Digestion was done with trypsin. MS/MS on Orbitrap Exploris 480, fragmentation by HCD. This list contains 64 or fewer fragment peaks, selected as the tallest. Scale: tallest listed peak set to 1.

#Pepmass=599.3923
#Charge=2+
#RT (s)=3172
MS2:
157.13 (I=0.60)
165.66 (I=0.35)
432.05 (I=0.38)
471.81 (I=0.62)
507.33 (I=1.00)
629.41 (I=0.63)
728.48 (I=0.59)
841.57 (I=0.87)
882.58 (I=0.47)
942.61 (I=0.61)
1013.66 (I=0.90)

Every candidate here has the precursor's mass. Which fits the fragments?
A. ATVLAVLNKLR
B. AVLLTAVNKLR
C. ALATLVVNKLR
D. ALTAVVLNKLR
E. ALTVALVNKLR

C, which is ALATLVVNKLR. The number of matched b and y ions is 0 for A, 1 for B, 7 for C, 3 for D and 3 for E.

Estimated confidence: very high
Peak labels:
629.41,y5
728.48,y6
841.57,y7
942.61,y8
471.81,y8^2+
1013.66,y9
507.33,y9^2+
157.13,a2